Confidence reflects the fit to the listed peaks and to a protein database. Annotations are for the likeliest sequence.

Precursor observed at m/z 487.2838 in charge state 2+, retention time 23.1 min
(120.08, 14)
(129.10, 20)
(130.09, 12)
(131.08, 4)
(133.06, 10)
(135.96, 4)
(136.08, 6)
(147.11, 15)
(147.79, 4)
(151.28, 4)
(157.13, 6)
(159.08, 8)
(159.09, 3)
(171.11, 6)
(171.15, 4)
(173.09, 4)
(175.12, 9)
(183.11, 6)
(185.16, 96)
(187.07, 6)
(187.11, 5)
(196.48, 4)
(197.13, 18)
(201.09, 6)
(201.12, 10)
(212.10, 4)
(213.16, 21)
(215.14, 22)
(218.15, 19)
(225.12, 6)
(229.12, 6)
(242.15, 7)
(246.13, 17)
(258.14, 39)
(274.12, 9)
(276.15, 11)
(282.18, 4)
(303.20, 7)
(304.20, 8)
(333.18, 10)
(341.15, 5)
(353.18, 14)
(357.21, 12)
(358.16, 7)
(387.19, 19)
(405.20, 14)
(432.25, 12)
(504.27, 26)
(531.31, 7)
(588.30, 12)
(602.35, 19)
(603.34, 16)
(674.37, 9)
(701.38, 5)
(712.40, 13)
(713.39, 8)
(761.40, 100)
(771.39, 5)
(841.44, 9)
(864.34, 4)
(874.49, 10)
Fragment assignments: 147.11 y1+ +K | 276.15 y2+ +E | 405.20 y3+ +E | 504.27 y4+ +V | 603.34 y5+ +V | 674.37 y6+ +A | 761.40 y7+ +S | 874.49 y8+ +I | 213.16 b2+ +VI | 129.10 y1-H2O+ | 130.09 y1-NH3+ | 258.14 y2-H2O+ | 387.19 y3-H2O+ | 282.18 b3-H2O+ | 185.16 a2+ | 131.08 internal-SA-CO | 159.08 internal-SA | 171.11 internal-AV | 183.11 internal-IS-H2O | 201.12 internal-IS | 229.12 internal-VE | 357.21 internal-SAVV | 358.16 internal-VEE
Proposed sequence: VISAVVEEK (confident, 99%)
Elemental formula: C43H76N10O15; Explained intensity: 59%; Cleavages seen: 8 of 8; Order not fixed by the main ion series: none

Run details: Digestion of the proteins employed trypsin. How were the spectra acquired? On Q Exactive HF, using HCD.